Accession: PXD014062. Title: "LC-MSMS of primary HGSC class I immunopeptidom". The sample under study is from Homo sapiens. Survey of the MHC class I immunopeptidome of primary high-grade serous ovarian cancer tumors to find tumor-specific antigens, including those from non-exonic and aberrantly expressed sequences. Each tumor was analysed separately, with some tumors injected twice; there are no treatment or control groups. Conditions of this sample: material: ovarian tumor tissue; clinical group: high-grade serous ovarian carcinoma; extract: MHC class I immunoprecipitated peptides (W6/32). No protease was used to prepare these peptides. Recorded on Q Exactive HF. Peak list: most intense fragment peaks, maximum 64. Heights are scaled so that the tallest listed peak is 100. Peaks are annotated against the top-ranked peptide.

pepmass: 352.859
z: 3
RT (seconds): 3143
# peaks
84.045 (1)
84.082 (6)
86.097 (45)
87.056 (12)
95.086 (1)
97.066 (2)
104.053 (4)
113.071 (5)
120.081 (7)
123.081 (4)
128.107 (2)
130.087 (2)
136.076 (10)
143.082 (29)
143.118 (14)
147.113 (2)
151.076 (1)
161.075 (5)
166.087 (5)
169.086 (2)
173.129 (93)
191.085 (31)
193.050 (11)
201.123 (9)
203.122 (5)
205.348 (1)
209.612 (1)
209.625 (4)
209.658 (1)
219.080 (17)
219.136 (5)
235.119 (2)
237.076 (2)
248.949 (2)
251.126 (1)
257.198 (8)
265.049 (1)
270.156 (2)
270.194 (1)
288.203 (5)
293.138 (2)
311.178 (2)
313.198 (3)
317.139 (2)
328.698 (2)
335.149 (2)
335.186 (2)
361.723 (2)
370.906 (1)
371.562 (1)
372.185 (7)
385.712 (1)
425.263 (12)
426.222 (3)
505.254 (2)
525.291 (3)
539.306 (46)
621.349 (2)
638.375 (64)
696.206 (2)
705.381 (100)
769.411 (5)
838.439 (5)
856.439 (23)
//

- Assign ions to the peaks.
  immonium L/I: 86.097
immonium N: 87.056
immonium M: 104.053
a2: 173.129
int(SM-28): 191.085
b2: 201.123
int(SM): 219.080
y4^2+: 270.156
y2-18: 270.194
y2: 288.203
y5-17^2+: 311.178
y3: 425.263
y4: 539.306
y5-17: 621.349
y5: 638.375
y6: 769.411
y7-18: 838.439
y7: 856.439

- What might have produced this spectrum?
  SLSMVNHRL (confidence 99%)